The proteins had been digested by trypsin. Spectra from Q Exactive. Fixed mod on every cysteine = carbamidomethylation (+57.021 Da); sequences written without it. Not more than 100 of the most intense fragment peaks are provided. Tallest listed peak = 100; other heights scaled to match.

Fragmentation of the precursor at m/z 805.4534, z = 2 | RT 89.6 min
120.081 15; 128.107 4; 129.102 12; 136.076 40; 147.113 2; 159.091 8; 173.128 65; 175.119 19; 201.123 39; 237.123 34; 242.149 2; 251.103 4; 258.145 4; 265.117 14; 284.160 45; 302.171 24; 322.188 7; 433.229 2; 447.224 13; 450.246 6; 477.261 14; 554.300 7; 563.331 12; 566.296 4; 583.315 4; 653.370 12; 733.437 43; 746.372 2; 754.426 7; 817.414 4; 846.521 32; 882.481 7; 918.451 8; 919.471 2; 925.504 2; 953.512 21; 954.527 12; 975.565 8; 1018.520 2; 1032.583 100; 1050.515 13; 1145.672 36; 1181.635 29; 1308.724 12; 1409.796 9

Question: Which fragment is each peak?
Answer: 1032.583 y9, 173.128 a2, 284.160 b3-H2O, 733.437 y6, 136.076 immonium Y, 201.123 b2, 1145.672 y10, 237.123 int TY-CO, 846.521 y7, 302.171 b3, 175.119 y1, 120.081 immonium F, 265.117 int TY, 447.224 b4-H2O, 563.331 y4, 1308.724 y11, 975.565 y8, 322.188 y2, 450.246 y3, 746.372 b7-H2O, 242.149 int LQ

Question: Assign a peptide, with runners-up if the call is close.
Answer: SITYLGELGLLQFR
Conf.: 99%
Could also be: none

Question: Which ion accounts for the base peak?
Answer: The ion observed at m/z 1032.583 is y9. It represents the last 9 residues (GELGLLQFR), charge 1+.

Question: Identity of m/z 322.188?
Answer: m/z 322.188 is identified as y2, representing the last 2 residues (FR), charge 1+.